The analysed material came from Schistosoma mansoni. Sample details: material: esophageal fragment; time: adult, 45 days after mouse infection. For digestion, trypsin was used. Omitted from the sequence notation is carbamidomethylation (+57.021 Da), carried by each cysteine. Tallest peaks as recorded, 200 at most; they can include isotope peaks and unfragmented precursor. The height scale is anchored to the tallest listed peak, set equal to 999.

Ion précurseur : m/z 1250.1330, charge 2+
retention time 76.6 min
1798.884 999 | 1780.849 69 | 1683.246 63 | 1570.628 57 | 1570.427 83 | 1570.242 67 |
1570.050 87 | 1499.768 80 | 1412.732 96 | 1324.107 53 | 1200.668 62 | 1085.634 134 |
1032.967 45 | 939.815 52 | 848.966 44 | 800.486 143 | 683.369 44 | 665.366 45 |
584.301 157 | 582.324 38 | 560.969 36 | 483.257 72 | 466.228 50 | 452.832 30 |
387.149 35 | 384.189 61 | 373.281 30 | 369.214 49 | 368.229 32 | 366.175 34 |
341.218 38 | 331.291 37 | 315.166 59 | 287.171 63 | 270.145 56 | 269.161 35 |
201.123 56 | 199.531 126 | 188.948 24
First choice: GTGVVTSVPSDSPDDWVALQDLIK, 90%
Elemental formula: C110H175N27O39
Mass error: -1.0 ppm
Cleavages seen: 8 of 23
Residues whose order the peaks leave open: G1-V4, V5-V8, P9-D11, P13-D14, W16-V17, A18-D21, L22-K24
Peaks accounted for: 373.28 y3, 800.49 y7, 1085.63 y9, 1200.67 y10, 1412.73 y12, 1499.77 y13, 1798.88 y16, 315.17 b4, 584.30 b7-18, 683.37 b8-18, 287.17 a4, 201.12 internal VT, 387.15 internal PSDS